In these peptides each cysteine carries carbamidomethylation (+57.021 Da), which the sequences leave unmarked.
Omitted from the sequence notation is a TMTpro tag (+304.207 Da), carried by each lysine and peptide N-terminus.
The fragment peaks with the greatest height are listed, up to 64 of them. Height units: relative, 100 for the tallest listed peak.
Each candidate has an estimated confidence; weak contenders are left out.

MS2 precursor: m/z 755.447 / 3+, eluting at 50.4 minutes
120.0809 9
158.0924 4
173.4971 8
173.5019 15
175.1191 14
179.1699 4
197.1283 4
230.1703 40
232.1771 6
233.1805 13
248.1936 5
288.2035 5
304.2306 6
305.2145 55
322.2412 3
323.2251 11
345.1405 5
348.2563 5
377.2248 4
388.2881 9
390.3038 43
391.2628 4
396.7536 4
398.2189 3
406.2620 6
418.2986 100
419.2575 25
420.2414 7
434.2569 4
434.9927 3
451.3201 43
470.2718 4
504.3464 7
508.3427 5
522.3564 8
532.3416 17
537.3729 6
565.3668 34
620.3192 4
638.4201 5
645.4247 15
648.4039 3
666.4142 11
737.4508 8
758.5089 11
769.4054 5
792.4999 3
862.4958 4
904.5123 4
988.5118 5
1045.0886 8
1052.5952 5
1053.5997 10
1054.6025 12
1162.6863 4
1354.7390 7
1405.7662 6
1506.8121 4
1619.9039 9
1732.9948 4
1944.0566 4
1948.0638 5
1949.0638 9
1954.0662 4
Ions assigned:
ion	m/z
y1	451.32
y4	792.50
y4²⁺	396.75
y7	1162.69
y9	1405.77
y10	1506.81
y11	1619.90
y12	1732.99
b1	419.26
b2	532.34
b3	645.42
b4	758.51
y5-NH3	904.51
a1	391.26
a2	504.35
internal TNE	345.14
intact tag	305.21
Best match: NILLTNEQLENARK
Confidence: very strong
Modifications: only the fixed ones
Monoisotopic mass: 2263.3145 Da
Matched intensity: 31%
Backbone bonds with an ion: 8 of 13
Taxon: Rattus norvegicus

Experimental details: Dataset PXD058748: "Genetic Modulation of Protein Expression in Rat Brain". Sample origin: Rattus norvegicus. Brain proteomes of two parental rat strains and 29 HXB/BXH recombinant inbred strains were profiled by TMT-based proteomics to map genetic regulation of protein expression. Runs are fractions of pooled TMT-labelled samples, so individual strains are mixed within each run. Sample conditions: material: whole brain. Cleaved with trypsin. Fragmentation by HCD; spectra measured on Orbitrap Fusion.